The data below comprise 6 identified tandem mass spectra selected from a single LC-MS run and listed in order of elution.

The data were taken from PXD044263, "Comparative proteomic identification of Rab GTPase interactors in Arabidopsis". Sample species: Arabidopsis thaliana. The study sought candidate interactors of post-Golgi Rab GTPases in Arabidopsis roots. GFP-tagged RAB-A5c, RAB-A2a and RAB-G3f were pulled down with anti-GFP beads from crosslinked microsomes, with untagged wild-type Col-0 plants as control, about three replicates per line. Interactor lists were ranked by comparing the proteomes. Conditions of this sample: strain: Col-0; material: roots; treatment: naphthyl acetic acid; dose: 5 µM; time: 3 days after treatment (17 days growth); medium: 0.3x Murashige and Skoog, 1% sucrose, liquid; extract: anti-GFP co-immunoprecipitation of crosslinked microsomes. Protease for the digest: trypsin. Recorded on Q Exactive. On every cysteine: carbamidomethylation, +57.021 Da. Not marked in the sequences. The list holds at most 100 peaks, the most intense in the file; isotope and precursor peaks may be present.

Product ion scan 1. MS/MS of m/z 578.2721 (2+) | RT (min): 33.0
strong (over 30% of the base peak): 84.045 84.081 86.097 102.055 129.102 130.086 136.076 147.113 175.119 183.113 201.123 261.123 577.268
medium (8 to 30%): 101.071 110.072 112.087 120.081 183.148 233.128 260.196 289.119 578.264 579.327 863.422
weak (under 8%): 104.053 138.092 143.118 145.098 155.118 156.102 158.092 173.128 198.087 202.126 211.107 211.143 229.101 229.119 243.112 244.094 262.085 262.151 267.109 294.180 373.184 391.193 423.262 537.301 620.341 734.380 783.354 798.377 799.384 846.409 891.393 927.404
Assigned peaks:
y1 147.113
y2 260.196
y3 423.262
y4 537.301
y6 798.377
y7 927.404
b2 229.119
y1-H2O 129.102
y1-NH3 130.086
y5-CH4SO 620.341
y6-CH4SO 734.380
y7-CH4SO 863.422
b2-H2O 211.107
a1 102.055
a2 201.123
imm E-H2O 84.045
imm K-NH3 84.081
imm L/I 86.097
imm M 104.053
imm Y 136.076
a2 iso1 202.126
y6 iso1 799.384
Call: EVENM(+15.99)NYLK [0.99]
Modified residues: oxidation on M5 | Elemental formula: C49H78N12O18S | Calculated monoisotopic mass: 1154.5278 Da | Intensity explained: 51% | Bonds covered: 6 of 8

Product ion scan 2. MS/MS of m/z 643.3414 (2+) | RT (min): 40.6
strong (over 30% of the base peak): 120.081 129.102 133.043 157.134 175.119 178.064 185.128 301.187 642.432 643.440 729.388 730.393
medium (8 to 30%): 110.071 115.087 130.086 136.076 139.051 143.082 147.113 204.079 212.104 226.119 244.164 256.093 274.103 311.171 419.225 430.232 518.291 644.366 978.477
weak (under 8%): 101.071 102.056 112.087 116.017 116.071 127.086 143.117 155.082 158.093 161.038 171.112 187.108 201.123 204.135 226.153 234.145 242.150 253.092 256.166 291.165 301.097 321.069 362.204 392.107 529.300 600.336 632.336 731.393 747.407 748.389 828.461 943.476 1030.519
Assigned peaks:
y1 147.113
y2 204.135
y3 291.165
y4 362.204
y5 419.225
y6 518.291
y7 632.336
y8 729.388
y9 828.461
y10 943.476
y11 1030.519
b2 185.128
b3 256.166
y1-H2O 129.102
y1-NH3 130.086
y2-NH3 187.108
b11-NH3 978.477
a2 157.134
int(ASD-H2O) 256.093
int(ASD) 274.103
int(VPN) 311.171
y8 iso1 730.393
y8 iso2 731.393
Call: LAASDVPNVGASGK [0.99]
Modified residues: none | Elemental formula: C54H92N16O20 | Calculated monoisotopic mass: 1284.6674 Da | Intensity explained: 49% | Bonds covered: 12 of 13

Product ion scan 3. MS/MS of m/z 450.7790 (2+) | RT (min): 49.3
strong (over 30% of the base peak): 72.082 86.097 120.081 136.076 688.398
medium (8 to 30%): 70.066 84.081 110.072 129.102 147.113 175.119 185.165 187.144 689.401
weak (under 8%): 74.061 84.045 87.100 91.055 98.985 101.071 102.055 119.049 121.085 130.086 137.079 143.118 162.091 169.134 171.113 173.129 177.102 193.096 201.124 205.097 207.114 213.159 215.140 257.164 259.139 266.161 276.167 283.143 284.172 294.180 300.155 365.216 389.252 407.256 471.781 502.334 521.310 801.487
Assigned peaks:
y1 175.119
y2 276.167
y3 389.252
y4 502.334
y6 688.398
y7 801.487
b2 213.159
y2-NH3 259.139
a2 185.165
int(LG-CO) 143.118
int(LG) 171.113
int(LT-CO) 187.144
int(LT) 215.140
int(LGE) 300.155
imm V 72.082
imm T 74.061
imm E-H2O 84.045
imm L/I 86.097
imm E 102.055
imm L/I iso1 87.100
y6 iso1 689.401
Call: VLGEILTR [0.99]
Modified residues: none | Elemental formula: C40H73N11O12 | Calculated monoisotopic mass: 899.5440 Da | Intensity explained: 56% | Bonds covered: 6 of 7

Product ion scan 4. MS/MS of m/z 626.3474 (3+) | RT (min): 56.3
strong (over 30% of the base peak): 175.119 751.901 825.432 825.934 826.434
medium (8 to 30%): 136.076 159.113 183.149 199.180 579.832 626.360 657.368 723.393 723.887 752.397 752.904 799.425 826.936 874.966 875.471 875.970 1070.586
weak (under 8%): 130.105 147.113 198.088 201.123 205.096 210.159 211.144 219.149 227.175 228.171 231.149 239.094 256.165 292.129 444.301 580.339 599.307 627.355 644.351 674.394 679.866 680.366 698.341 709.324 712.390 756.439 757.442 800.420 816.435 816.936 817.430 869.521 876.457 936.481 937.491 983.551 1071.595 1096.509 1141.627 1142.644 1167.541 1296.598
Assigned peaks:
y1 175.119
y3 444.301
y5 674.394
y10²⁺ 579.832
y11²⁺ 644.351
y12²⁺ 679.866
y13²⁺ 723.393
y14²⁺ 751.901
y15²⁺ 825.432
y16²⁺ 874.966
b2 228.171
y5-NH3 657.368
y6-NH3 756.439
y7-NH3 869.521
y8-NH3 983.551
y9-NH3 1070.586
y10-NH3 1141.627
y15-H2O²⁺ 816.435
b2-H2O 210.159
b2-NH3 211.144
int(VT) 201.123
int(FG) 205.096
int(FGS) 292.129
y12²⁺ iso1 680.366
y14²⁺ iso1 752.397
y14²⁺ iso2 752.904
y6-NH3 iso1 757.442
y15-H2O²⁺ iso1 816.936
y15²⁺ iso1 825.934
y15²⁺ iso2 826.434
y15²⁺ iso3 826.936
y16²⁺ iso1 875.471
y16²⁺ iso2 875.970
y9-NH3 iso1 1071.595
Call: KVFGSAEASNLVTELRR [0.99]
Modified residues: none | Elemental formula: C81H137N25O26 | Calculated monoisotopic mass: 1876.0167 Da | Intensity explained: 78% | Bonds covered: 10 of 16

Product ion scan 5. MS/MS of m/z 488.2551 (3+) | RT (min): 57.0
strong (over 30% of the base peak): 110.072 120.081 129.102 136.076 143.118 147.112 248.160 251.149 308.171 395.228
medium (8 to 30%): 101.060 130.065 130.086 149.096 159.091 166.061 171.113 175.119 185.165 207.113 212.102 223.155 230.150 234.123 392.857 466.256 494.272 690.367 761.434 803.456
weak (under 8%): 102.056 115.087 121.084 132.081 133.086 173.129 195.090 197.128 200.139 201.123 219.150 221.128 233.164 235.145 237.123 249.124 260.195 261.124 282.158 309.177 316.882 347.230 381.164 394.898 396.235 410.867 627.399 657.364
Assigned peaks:
y1 147.112
y2 248.160
y3 395.228
y5 657.364
b2 251.149
b3 308.171
y1-H2O 129.102
y1-NH3 130.086
y2-H2O 230.150
a2 223.155
int(PN) 212.102
int(FT-CO) 221.128
int(FT) 249.124
int(HGW) 381.164
imm H 110.072
imm F 120.081
imm Y 136.076
imm W 159.091
imm F iso1 121.084
b3 iso1 309.177
y3 iso1 396.235
Call: LHGWPNTYVFTK [0.99]
Modified residues: none | Elemental formula: C71H99N17O17 | Calculated monoisotopic mass: 1461.7405 Da | Intensity explained: 59% | Bonds covered: 6 of 11

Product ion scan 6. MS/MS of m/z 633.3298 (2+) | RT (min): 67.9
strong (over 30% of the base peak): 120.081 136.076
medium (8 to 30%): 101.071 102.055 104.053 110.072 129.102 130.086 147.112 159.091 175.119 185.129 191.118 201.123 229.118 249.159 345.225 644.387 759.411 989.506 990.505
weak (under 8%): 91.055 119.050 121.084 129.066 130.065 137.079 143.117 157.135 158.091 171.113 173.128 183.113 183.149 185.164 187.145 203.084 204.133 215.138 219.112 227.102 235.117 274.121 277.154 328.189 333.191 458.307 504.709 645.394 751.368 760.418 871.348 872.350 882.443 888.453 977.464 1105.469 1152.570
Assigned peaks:
y1 175.119
y3 345.225
y4 458.307
y5 644.387
y6 759.411
y7 888.453
y8 989.506
y9 1152.570
b2 277.154
y1-NH3 158.091
a2 249.159
int(IG-CO) 143.117
int(IG) 171.113
imm E 102.055
imm Y 136.076
imm W 159.091
imm Y iso1 137.079
y5 iso1 645.394
y6 iso1 760.418
y8 iso1 990.505
Call: LYTEDWIGLR [0.99]
Modified residues: none | Elemental formula: C59H88N14O17 | Calculated monoisotopic mass: 1264.6452 Da | Intensity explained: 50% | Bonds covered: 8 of 9